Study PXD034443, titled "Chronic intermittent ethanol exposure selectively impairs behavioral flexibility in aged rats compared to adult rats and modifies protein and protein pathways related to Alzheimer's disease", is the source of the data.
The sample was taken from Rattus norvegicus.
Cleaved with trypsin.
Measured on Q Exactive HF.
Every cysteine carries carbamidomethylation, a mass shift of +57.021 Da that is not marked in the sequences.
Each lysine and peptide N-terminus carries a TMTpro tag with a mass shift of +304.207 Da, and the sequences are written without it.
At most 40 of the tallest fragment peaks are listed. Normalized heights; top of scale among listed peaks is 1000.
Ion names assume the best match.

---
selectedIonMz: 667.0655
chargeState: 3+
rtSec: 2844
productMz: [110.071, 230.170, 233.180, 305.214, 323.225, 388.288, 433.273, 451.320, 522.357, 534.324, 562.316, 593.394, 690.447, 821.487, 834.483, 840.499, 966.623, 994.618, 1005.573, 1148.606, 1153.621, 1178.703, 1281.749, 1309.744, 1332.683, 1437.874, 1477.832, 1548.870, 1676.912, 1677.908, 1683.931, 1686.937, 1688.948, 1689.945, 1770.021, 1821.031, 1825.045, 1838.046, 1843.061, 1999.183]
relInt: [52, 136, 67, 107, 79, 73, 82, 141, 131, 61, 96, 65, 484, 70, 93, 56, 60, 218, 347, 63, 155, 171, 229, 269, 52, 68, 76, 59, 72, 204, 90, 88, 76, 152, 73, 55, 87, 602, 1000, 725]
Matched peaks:
ion	m/z
prec	1999.183
y_4	690.447
y_7	1005.573
b_6	1309.744
a_6	1281.749
b_3	994.618
b_5	1178.703
y_1	451.320
y_2	522.357
intact tag	305.214
b_2	562.316
b_1	433.273
b_8	1477.832
y_5	821.487
y_8	1437.874
y_3	593.394
a_2	534.324
a_3	966.623
b_9	1548.870
Peptide call: QEKPSMPAAK (99%)
Modifications: only the fixed ones | Molecular formula: C70[13C]21H154N16[15N]6O24S | Calculated monoisotopic mass: 1998.1754 Da | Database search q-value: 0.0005 | Protein match: Calpastatin (Cast, P27321) | Observed mass: 1998.175 Da